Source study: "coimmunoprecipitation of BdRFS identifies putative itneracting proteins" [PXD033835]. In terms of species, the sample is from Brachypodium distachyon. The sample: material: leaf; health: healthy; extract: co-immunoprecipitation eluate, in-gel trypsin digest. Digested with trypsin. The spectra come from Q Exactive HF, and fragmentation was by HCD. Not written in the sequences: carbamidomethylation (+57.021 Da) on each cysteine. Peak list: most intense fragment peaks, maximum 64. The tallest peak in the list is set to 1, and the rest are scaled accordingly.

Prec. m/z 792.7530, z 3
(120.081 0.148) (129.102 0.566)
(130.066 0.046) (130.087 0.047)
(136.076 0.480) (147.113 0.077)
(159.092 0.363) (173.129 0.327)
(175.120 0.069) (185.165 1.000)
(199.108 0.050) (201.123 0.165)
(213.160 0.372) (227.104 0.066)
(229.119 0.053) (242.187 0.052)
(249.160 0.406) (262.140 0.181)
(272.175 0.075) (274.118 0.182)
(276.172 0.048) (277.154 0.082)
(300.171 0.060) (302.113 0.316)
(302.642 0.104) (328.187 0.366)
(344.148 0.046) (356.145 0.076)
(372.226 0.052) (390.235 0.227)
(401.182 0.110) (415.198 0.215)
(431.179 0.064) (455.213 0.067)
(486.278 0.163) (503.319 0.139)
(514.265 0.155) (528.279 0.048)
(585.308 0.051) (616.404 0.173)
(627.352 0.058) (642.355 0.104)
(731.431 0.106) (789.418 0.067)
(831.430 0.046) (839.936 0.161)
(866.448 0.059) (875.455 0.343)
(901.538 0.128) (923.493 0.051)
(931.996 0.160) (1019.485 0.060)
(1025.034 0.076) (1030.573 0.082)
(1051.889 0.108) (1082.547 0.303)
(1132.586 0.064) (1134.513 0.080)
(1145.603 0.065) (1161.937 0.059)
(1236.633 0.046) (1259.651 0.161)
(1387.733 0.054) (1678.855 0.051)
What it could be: {"IVDWLAGSFKNDEGIDLLKDK": "99%"}
PTMs: none | Theoretical neutral mass: 2375.2373 Da | Mass error: -0.0 ppm | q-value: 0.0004 | Measured neutral mass: 2375.237 Da | Order not shown by the fragments: I1-V2, G7-F9, G14-I15
Matched peaks: {"y1": 147.113, "y2": 262.140, "y3": 390.235, "y4": 503.319, "y5": 616.404, "y6": 731.431, "y8": 901.538, "y9": 1030.573, "y10": 1145.603, "y11": 1259.651, "y12": 1387.733, "y15": 1678.855, "y15++": 839.936, "y16++": 875.455, "y17++": 931.996, "y18++": 1025.034, "y19++": 1082.547, "b2": 213.160, "b3": 328.187, "b4": 514.265, "b5": 627.352, "y1-H2O": 129.102, "y1-NH3": 130.087, "y3-H2O": 372.226, "y15-NH3++": 831.430, "y16-H2O++": 866.448, "y17-NH3++": 923.493, "a2": 185.165, "int(ID-CO)": 201.123, "int(ID)": 229.119, "int(LK)": 242.187, "int(WL-CO)": 272.175, "int(DW-CO)": 274.118, "int(FK)": 276.172, "int(WL)": 300.171, "int(DW)": 302.113, "int(VDW)": 401.182, "int(DWL)": 415.198, "F immonium": 120.081, "W immonium": 159.092}